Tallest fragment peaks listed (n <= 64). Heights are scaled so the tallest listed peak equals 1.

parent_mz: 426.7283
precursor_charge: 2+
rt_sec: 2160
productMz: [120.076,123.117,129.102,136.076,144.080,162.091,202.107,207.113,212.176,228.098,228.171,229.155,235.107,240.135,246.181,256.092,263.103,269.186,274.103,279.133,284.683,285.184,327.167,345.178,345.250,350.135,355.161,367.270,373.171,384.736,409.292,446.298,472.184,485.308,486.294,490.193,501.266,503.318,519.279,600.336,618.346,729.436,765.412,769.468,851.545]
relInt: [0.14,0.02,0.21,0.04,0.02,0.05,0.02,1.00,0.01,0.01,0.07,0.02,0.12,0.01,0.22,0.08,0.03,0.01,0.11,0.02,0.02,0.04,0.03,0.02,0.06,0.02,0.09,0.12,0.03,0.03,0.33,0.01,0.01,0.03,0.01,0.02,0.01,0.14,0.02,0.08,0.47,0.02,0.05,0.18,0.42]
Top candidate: SFDGTVKV (secure)
Chemical formula: C38H61N9O13; Monoisotopic mass: 851.4389 Da; Error: +3.7 ppm; Protein: Apoptotic protease-activating factor 1 (APAF1, O14727); Taxon: Homo sapiens; Neutral mass: 851.442 Da
Peaks accounted for: 207.113 (a2), 618.346 (y6), 246.181 (y2), 503.318 (y5), 235.107 (b2), 274.103 (DGT internal), 600.336 (y6-H2O), 256.092 (DGT-H2O internal), 228.171 (y2-H2O), 345.250 (y3), 765.412 (y7), 485.308 (y5-H2O), 263.103 (FD internal), 373.171 (DGTV internal), 350.135 (b3), 229.155 (y2-NH3), 490.193 (b5-H2O), 486.294 (y5-NH3), 446.298 (y4)

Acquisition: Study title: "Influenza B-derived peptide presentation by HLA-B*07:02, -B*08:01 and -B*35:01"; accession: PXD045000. Sample organism: Homo sapiens. The study identifies influenza B virus peptides presented by HLA-B*07:02, -B*08:01 and -B*35:01, using C1R B-lymphoblastoid cells transfected with each allele, infected with influenza B or left uninfected, and profiling HLA class I immunopeptidomes. This deposit holds the uninfected C1R.B*07:02 and C1R.B*35:01 samples, each split into 9 peptide fraction pools. These peptides were analyzed without prior protease digestion. The data come from Q Exactive.